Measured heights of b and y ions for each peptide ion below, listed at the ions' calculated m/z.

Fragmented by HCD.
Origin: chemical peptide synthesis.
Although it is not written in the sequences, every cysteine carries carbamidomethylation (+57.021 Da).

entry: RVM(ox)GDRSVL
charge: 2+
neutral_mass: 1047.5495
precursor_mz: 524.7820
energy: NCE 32
mass/charge, Abund, Annotation
132.102, 38, y1
231.170, 17, y2
256.177, 6, b2
366.185, 58, b6 2+
403.212, 8, b3
409.701, 40, b7 2+
459.235, 44, b8 2+
460.234, 13, b4
474.303, 100, y4
575.261, 50, b5
589.330, 7, y5
646.352, 26, y6
793.387, 10, y7
892.456, 24, y8
END

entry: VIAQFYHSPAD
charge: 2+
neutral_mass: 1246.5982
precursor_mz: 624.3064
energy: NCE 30
mass/charge, Abund, Annotation
134.045, 7, y1
205.082, 3, y2
213.160, 100, b2
284.197, 17, b3
302.135, 25, y3
389.167, 19, y4
412.255, 6, b4
482.712, 3, y8 2+
518.230, 2, y9 2+
526.226, 29, y5
559.324, 3, b5
574.772, 1, y10 2+
689.289, 20, y6
836.357, 33, y7
859.446, 2, b7
964.416, 12, y8
1035.453, 93, y9
1148.537, 7, y10
END

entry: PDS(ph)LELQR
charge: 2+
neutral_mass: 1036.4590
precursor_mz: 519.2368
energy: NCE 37
mass/charge, Abund, Annotation
175.119, 67, y1
213.087, 48, b2
303.178, 29, y2
380.085, 22, b3
416.262, 85, y3
545.304, 100, y4
622.212, 8, b5
658.388, 54, y5
735.296, 1, b6
940.414, 5, y7
END

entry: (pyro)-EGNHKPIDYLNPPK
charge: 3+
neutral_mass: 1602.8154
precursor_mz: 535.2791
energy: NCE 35
mass/charge, Abund, Annotation
147.113, 13, y1
169.061, 2, b2
228.134, 4, y4 2+
244.166, 39, y2
274.632, 1, b5 2+
283.104, 1, b3
323.159, 7, b6 2+
341.218, 100, y3
366.208, 24, y6 2+
379.701, 6, b7 2+
420.163, 15, b4
423.721, 4, y7 2+
437.214, 15, b8 2+
455.261, 18, y4
518.746, 19, b9 2+
528.790, 1, y9 2+
548.258, 30, b5
568.345, 9, y5
575.288, 10, b10 2+
592.837, 3, y10 2+
632.309, 14, b11 2+
645.310, 6, b6
680.836, 1, b12 2+
731.409, 16, y6
758.394, 6, b7
846.436, 21, y7
873.421, 9, b8
959.520, 2, y8
1036.485, 6, b9
1056.572, 2, y9
1149.569, 3, b10
1263.612, 4, b11
END

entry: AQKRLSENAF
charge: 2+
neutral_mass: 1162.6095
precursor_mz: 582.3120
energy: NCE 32
mass/charge, Abund, Annotation
166.086, 83, y1
200.103, 46, b2
237.123, 47, y2
342.711, 2, b6 2+
351.166, 6, y3
407.233, 24, b7 2+
464.254, 89, b8 2+
482.764, 24, y8 2+
484.299, 19, b4
499.773, 100, b9 2+
546.793, 8, y9 2+
597.383, 15, b5
684.415, 21, b6
813.458, 62, b7
836.426, 22, y7
927.501, 79, b8
964.521, 47, y8
998.538, 43, b9
END

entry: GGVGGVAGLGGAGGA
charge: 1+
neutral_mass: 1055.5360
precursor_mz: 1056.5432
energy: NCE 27
mass/charge, Abund, Annotation
204.098, 5, y3
214.119, 4, b3
275.135, 7, y4
328.162, 9, b5
332.156, 9, y5
389.178, 33, y6
498.267, 22, b7
502.262, 31, y7
555.289, 22, b8
559.283, 100, y8
630.321, 97, y9
668.373, 59, b9
725.394, 27, b10
729.389, 10, y10
782.416, 21, b11
786.410, 12, y11
843.432, 24, y12
853.453, 57, b12
910.474, 19, b13
942.500, 4, y13
967.496, 18, b14
END

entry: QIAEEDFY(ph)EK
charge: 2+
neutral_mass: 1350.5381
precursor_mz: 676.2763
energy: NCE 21
mass/charge, Abund, Annotation
147.113, 12, y1
242.150, 43, b2
276.155, 12, y2
313.187, 10, b3
442.230, 4, b4
519.185, 29, y3
520.186, 15, y7 2+
555.705, 71, y8 2+
571.272, 2, b5
666.253, 26, y4
781.280, 59, y5
910.323, 77, y6
1039.366, 33, y7
1110.403, 100, y8
END

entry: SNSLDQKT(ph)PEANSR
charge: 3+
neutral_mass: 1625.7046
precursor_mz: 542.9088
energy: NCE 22
mass/charge, Abund, Annotation
202.082, 39, b2
289.114, 17, b3
337.167, 18, y6 2+
376.194, 5, y3
402.198, 4, b4
447.231, 14, y4
477.700, 2, b8 2+
491.721, 13, y8 2+
517.225, 4, b5
555.751, 15, y9 2+
576.274, 3, y5
590.748, 5, b10 2+
613.264, 88, y10 2+
645.284, 1, b6
669.806, 38, y11 2+
673.326, 14, y6
713.322, 100, y12 2+
773.379, 4, b7
854.340, 2, y7
954.393, 2, b8
982.435, 1, y8
END

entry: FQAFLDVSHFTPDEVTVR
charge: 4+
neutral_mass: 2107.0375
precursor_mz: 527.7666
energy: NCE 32
mass/charge, Abund, Annotation
175.119, 44, y1
274.187, 71, y2
276.134, 100, b2
347.171, 47, b3
375.235, 73, y3
408.217, 6, y7 2+
474.303, 40, y4
494.240, 15, b4
523.259, 7, b9 2+
603.346, 26, y5
607.324, 7, b5
644.320, 7, y11 2+
647.317, 6, b11 2+
693.854, 5, y12 2+
718.373, 14, y6
751.368, 11, y13 2+
807.910, 8, y14 2+
815.426, 17, y7
916.473, 5, y8
1045.510, 14, b9
1063.542, 5, y9
1293.626, 5, b11
END

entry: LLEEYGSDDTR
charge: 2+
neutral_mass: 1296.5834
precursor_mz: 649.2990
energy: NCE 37
mass/charge, Abund, Annotation
175.119, 10, y1
227.175, 33, b2
276.167, 100, y2
356.218, 6, b3
391.194, 15, y3
485.261, 2, b4
506.221, 4, y4
593.253, 9, y5
650.274, 45, y6
813.337, 42, y7
942.380, 25, y8
1071.422, 36, y9
1184.507, 6, y10
END

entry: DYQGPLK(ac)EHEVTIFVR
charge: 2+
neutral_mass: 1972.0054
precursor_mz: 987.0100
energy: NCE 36
mass/charge, Abund, Annotation
175.119, 31, y1
274.187, 11, y2
279.098, 11, b2
407.156, 10, b3
421.256, 27, y3
500.782, 9, y8 2+
635.388, 24, y5
650.356, 12, y10 2+
706.898, 8, y11 2+
734.456, 38, y6
755.425, 28, y12 2+
783.936, 24, y13 2+
863.499, 35, y7
1000.557, 100, y8
1129.600, 80, y9
1299.706, 47, y10
1412.790, 12, y11
1509.842, 13, y12
1566.864, 39, y13
END

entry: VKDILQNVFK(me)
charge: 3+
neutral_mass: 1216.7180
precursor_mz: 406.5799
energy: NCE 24
mass/charge, Abund, Annotation
161.128, 15, y1
204.136, 3, y3 2+
228.171, 5, b2
261.158, 2, y4 2+
285.186, 5, b5 2+
308.197, 57, y2
325.187, 6, y5 2+
343.198, 10, b3
349.216, 7, b6 2+
381.729, 5, y6 2+
406.237, 6, b7 2+
407.265, 31, y3
438.271, 3, y7 2+
456.282, 45, b4
521.308, 100, y4
559.832, 31, y9 2+
569.366, 23, b5
649.367, 42, y5
697.424, 7, b6
762.451, 5, y6
811.467, 10, b7
990.562, 2, y8
END

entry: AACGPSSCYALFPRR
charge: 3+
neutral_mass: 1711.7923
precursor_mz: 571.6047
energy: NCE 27
mass/charge, Abund, Annotation
143.081, 8, b2
175.119, 2, y1
303.112, 9, b3
360.134, 3, b4
541.782, 3, y8 2+
585.298, 5, y9 2+
628.814, 6, y10 2+
677.340, 57, y11 2+
705.851, 100, y12 2+
785.866, 50, y13 2+
821.385, 3, y14 2+
END

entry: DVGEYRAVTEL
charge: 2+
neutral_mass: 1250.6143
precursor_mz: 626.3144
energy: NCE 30
mass/charge, Abund, Annotation
132.102, 22, y1
215.103, 41, b2
261.145, 7, y2
272.124, 10, b3
362.192, 12, y3
396.188, 2, b7 2+
401.167, 4, b4
496.246, 3, b9 2+
688.399, 8, y6
720.331, 7, b6
791.368, 9, b7
851.462, 29, y7
890.437, 38, b8
980.505, 8, y8
991.484, 29, b9
1037.526, 100, y9
1120.527, 27, b10
END